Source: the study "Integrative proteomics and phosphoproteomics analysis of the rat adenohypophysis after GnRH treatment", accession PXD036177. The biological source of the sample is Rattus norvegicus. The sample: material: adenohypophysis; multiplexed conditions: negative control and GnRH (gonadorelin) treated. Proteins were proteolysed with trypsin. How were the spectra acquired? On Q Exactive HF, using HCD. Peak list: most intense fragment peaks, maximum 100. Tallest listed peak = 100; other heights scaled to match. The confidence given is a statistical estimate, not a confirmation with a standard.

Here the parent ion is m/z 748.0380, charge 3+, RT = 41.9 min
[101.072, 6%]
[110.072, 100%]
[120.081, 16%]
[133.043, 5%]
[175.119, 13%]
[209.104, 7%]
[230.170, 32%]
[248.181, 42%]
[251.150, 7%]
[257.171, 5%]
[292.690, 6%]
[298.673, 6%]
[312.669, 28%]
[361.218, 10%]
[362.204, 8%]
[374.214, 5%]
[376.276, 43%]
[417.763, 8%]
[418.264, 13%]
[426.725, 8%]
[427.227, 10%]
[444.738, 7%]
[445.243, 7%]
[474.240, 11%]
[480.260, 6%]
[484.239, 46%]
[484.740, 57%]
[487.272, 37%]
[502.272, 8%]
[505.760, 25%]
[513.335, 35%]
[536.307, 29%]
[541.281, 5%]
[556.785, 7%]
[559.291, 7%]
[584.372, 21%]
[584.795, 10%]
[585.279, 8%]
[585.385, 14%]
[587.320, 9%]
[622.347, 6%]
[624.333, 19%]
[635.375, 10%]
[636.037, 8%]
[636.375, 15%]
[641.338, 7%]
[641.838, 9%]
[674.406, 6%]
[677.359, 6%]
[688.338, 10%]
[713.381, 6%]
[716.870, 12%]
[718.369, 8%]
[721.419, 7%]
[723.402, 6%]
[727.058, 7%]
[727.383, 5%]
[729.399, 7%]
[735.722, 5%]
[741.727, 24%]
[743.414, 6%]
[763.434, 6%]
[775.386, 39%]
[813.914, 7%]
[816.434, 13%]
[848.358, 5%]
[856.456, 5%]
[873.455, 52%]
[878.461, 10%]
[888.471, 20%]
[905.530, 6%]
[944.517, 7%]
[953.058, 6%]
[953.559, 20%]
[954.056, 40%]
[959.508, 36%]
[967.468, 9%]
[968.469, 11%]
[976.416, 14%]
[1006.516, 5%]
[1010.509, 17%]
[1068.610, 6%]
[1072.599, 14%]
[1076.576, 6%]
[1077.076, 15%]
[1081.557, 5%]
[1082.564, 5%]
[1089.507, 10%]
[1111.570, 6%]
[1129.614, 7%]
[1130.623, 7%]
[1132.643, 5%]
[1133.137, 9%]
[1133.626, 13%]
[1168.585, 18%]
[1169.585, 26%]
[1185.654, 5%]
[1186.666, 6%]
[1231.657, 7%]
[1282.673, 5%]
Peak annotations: [(376.276, "y1"), (536.307, "y2"), (635.375, "y3"), (763.434, "y4"), (878.461, "y5"), (1006.516, "y6"), (559.291, "b3"), (688.338, "b4"), (848.358, "b5"), (976.416, "b6"), (1089.507, "b7"), (541.281, "b3-H2O"), (101.072, "imm Q"), (120.081, "imm F"), (133.043, "imm C(cam)"), (230.170, "whole tag")]
Match: (+229.16)-DVDEC(+57.02)QLFQDQVC(+57.02)K(+229.16), very likely
Mass error: +4.9 ppm; Intensity explained: 15%; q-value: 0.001; Measured neutral mass: 2241.092 Da
Likely interfering peptide: (+229.16)-EDLMGLAIGTHGSNIQQAR, 3+, precursor 747.40. Ions: y1 175.119, y3 374.214, b2 474.240, y4 502.272, b3 587.320, b4 718.369, y6 729.399, b5 775.386, y7 816.434, y8 873.455, b6 888.471, b7 959.508, y9 1010.509, b9 1129.614, y11 1168.585